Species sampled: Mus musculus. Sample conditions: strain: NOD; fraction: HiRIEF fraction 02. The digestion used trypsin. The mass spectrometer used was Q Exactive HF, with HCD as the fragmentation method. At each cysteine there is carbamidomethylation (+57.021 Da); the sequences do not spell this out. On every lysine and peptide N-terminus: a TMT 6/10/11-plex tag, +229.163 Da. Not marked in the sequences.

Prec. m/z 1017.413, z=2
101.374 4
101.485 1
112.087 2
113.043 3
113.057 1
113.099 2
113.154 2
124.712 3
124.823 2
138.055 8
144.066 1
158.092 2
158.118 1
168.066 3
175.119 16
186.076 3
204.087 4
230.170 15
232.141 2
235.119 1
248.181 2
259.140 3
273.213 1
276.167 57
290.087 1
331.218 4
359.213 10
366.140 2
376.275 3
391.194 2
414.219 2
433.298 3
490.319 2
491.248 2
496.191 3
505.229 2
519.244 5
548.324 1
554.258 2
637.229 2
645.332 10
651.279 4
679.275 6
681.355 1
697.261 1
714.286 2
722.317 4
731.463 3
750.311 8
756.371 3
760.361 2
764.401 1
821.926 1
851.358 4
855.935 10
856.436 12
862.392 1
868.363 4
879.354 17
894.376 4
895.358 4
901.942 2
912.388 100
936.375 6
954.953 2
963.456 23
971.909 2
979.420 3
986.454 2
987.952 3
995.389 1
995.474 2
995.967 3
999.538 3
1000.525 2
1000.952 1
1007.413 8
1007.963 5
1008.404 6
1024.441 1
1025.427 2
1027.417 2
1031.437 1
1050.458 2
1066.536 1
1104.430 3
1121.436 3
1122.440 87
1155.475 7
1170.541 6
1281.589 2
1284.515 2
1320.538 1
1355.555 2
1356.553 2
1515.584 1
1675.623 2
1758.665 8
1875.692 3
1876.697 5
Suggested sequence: ECCAEGADPTCYDTR - 0.99
Mods: only the fixed ones; Matched intensity: 69%; Cleavages seen: 13 of 14; Protein match: Vitamin D-binding protein (Gc, P21614); Cleavage: one end was not made by the enzyme; Order not shown by the fragments: P9-T10
Fragment matches: 112.09 immonium R-NH3 | 158.09 y1-NH3 | 175.12 y1 | 230.17 whole tag | 259.14 y2-NH3 | 276.17 y2 | 331.22 a1 | 359.21 b1 | 391.19 y3 | 491.25 a2 | 519.24 b2 | 554.26 y4 | 637.23 int. PTCYD | 651.28 a3 | 679.28 b3 | 697.26 y5-NH3 | 714.29 y5 | 722.32 a4 | 750.31 b4 | 851.36 a5 | 879.35 b5 | 894.38 y7-H2O | 895.36 y7-NH3 | 912.39 y7 | 936.38 b6 | 979.42 a7 | 1007.41 b7 | 1008.40 prec-H2O++ | 1027.42 y8 | 1104.43 b8-H2O | 1122.44 b8 | 1155.48 y10 | 1284.52 y11 | 1320.54 b10 | 1355.56 y12 | 1356.55 y12 13C | 1515.58 y13 | 1675.62 y14 | 1758.67 b13